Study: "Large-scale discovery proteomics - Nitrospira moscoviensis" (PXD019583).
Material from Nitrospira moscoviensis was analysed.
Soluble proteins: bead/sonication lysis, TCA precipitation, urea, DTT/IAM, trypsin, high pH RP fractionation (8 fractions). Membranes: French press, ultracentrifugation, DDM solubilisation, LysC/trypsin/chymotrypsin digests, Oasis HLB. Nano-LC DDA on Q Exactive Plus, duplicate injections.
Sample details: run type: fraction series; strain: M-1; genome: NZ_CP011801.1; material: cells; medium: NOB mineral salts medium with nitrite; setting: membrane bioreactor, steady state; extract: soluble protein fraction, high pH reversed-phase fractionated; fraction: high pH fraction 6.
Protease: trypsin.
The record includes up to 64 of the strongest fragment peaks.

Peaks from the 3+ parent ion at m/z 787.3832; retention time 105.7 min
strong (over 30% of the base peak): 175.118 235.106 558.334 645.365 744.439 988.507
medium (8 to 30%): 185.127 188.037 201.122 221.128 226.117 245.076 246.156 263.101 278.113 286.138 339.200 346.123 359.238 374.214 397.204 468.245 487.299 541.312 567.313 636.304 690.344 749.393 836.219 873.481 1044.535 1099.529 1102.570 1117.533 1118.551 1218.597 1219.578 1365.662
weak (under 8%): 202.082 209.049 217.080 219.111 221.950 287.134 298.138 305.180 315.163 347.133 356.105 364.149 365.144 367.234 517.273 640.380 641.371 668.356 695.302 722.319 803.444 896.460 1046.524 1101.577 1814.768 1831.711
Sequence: DFYNSLLAAFTEDEVSAQLAR
ID confidence: 0.99
Competing matches: -
Mods: none; Molecular formula: C105H158N26O36; Calculated mass: 2359.1332 Da; Error: -2.3 ppm; Explained intensity: 67%; Bonds covered: 13 of 20; Protein: Methyltransferase domain-containing protein (NITMOv2_1081, A0A0K2GAA0); Protein's organism: Nitrospira moscoviensis; Neutral mass: 2359.128 Da; Residues the ladder does not order: D1-F2, Y3-A9
Ions assigned: 175.12 (y1), 246.16 (y2), 359.24 (y3), 487.30 (y4), 558.33 (y5), 645.37 (y6), 744.44 (y7), 873.48 (y8), 988.51 (y9), 1117.53 (y10), 1218.60 (y11), 1365.66 (y12), 263.10 (b2), 541.31 (y5-17), 1099.53 (y10-18), 722.32 (b6-18), 235.11 (a2), 185.13 (internal-LA), 201.12 (internal-SL), 202.08 (internal-NS), 217.08 (internal-ED-28), 219.11 (internal-AF), 245.08 (internal-ED), 278.11 (internal-YN), 287.13 (internal-SAQ), 315.16 (internal-NSL), 346.12 (internal-TED), 347.13 (internal-YNS-18), 365.14 (internal-YNS)
Probable second peptide in the scan: LGDISYWGPEAEFFIFDQAR [z=3] - 286.14 (b3), 374.21 (y3), 636.30 (y5), 749.39 (y6), 896.46 (y7)